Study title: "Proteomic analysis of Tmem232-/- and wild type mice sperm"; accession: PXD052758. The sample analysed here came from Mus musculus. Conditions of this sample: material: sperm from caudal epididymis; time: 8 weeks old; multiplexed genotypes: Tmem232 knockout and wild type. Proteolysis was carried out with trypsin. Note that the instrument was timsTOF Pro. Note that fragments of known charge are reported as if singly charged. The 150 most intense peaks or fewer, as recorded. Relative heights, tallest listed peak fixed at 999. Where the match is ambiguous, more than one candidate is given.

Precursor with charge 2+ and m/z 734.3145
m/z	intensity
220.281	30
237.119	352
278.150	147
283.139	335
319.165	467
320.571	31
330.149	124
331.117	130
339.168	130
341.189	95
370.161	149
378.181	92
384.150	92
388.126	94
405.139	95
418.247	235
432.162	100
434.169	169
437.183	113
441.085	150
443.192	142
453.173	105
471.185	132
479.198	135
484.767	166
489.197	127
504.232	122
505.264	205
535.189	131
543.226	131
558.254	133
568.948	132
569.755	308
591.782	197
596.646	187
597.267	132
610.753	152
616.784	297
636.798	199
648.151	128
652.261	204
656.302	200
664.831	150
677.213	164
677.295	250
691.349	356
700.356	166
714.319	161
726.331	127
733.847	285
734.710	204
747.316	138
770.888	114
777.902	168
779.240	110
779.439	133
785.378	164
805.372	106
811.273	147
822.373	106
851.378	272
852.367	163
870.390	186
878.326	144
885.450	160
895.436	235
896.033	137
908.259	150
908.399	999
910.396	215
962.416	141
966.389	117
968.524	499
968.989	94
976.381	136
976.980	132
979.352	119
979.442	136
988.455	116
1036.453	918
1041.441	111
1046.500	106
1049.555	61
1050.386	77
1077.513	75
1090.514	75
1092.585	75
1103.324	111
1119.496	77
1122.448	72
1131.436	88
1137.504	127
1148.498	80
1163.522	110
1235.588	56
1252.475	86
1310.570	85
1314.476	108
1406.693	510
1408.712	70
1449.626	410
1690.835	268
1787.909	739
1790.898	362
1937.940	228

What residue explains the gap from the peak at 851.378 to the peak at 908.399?
The residue mass of glycine (G) is 57.021, which matches the gap of 57.021.

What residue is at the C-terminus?
The residue is arginine (R).

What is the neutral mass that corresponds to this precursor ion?
Evaluating 2 × (m/z − 1.00728) gives 1466.614 Da.

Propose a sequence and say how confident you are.
1. ASGDTGAGC(+57.02)WSVSGR (99%)

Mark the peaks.
y(8) 908.40; y(10) 1036.45; y(3) 319.17; y(6) 691.35; y(7) 851.38; y(4) 418.25; y(5) 505.26; y(9)-17 962.42; y(9) 979.44; b(6)-18 471.19; b(4) 331.12; b(6) 489.20; y(11) 1137.50; b(5) 432.16; b(12)-18 1131.44; b(11) 1050.39; y(11)-18 1119.50

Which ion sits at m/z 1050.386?
mz=1050.386; ion=b(11); description=the first 11 residues (ASGDTGAGCWS), charge 1+